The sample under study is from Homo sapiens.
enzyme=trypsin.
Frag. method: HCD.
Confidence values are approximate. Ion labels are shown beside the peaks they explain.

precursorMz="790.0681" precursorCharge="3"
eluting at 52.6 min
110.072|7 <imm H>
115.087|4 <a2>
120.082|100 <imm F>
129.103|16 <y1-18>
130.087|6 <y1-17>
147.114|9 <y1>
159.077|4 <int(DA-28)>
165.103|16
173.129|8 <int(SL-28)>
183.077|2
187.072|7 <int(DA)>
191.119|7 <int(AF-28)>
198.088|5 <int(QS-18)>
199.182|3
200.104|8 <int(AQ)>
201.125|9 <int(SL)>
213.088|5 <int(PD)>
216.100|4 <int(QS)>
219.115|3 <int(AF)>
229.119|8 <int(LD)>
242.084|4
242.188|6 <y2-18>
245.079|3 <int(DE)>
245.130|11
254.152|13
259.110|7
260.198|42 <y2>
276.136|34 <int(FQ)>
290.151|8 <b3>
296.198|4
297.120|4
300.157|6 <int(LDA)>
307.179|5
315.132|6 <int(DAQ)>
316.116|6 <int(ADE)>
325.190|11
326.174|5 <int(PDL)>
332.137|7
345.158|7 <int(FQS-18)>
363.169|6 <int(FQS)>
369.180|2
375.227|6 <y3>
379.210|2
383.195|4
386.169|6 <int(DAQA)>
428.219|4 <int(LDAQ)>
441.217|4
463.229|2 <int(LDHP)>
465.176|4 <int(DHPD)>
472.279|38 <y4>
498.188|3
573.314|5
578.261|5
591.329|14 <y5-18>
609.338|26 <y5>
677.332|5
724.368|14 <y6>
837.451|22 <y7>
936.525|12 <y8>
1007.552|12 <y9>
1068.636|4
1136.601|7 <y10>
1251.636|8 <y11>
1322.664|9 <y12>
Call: AAFQSLLDAQADEAVLDHPDLK via the M+1 peak
Est. probability: 80%
Runners-up: something else (confidence 20%)
Neutral mass: 2367.182 Da (M+1 peak)